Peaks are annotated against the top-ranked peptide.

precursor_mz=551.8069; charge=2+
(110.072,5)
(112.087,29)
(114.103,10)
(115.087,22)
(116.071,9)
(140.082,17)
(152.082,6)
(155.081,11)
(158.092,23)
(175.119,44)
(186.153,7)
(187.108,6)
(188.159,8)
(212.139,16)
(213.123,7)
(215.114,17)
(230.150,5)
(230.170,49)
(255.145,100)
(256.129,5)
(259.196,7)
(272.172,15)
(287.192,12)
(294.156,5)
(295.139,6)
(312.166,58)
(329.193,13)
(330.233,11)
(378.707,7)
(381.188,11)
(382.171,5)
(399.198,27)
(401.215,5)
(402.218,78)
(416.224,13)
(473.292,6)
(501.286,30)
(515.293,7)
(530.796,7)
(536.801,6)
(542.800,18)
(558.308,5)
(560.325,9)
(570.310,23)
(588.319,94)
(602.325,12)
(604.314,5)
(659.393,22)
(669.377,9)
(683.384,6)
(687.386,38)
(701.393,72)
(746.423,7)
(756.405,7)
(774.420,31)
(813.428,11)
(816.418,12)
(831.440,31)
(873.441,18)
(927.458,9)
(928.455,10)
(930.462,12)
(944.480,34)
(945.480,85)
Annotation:
112.087  immonium R-NH3
155.081  internal GP
158.092  y1-NH3
175.119  y1
187.108  internal VS
230.170  tag ion
255.145  y2-NH3
259.196  a1
272.172  y2
287.192  b1
312.166  y3-NH3
329.193  y3
399.198  y4-NH3
402.218  b2
416.224  y4
473.292  a3
501.286  b3
515.293  y5
542.800  p-H2O++
560.325  a4
570.310  b4-H2O
588.319  b4
602.325  y6
659.393  a5
669.377  b5-H2O
683.384  y7-H2O
687.386  b5
701.393  y7
746.423  a6
756.405  b6-H2O
774.420  b6
813.428  b7-H2O
816.418  y8
831.440  b7
Interpretation: [+229.1629]-GDVSVSGPR
ID confidence: 0.99
Calculated monoisotopic mass: 1101.5981 Da
Backbone bonds with an ion: 8 of 8
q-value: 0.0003
Observed mass: 1101.599 Da

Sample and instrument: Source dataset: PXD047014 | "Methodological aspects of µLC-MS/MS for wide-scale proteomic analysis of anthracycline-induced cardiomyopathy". Sample species: Oryctolagus cuniculus. Sample details: strain: New Zealand White; material: left ventricular myocardium; tmt channels: daunorubicin-treated and saline control, 3 animals each. Cleaved with trypsin. Mass spectrometer: Q Exactive. Fragmentation method: HCD.